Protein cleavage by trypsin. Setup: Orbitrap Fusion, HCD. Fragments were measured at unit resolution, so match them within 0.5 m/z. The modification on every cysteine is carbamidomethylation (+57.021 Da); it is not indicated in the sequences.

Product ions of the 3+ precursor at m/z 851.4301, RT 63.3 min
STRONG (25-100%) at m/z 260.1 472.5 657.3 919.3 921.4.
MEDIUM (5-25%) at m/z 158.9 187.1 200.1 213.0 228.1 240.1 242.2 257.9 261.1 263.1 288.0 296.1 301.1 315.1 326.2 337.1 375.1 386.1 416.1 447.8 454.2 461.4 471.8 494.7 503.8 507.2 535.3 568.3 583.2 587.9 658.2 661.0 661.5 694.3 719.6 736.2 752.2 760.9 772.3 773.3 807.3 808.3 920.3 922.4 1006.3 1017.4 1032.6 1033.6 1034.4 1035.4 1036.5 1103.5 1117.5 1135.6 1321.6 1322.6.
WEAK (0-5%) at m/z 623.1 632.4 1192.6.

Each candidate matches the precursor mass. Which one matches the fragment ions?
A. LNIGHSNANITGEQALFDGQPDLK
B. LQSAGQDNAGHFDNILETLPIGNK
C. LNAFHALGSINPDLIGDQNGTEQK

Result: A, LNIGHSNANITGEQALFDGQPDLK. Tally of matched b and y ions: 22 for A, 2 for B and 3 for C.

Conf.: near certain, 99%
Ion assignments:
- a2, 200.1
- b2, 228.1
- y2-H2O, 242.2
- y2, 260.1
- y3, 375.1
- y4-H2O, 454.2
- b9^2, 461.4
- b5, 535.3
- b11^2, 568.3
- y5-NH3, 583.2
- b12-H2O^2, 587.9
- y6, 657.3
- y6 iso1, 658.2
- b13^2, 661.5
- b7, 736.2
- b15^2, 760.9
- y7, 772.3
- y7 iso1, 773.3
- b8, 807.3
- y8, 919.3
- y8 iso1, 920.3
- b9, 921.4
- b9 iso1, 922.4
- b10-NH3, 1017.4
- y9, 1032.6
- y9 iso1, 1033.6
- b10, 1034.4
- b10 iso1, 1035.4
- y10, 1103.5
- b11-H2O, 1117.5
- b11, 1135.6
- b12, 1192.6
- b13, 1321.6
- b13 iso1, 1322.6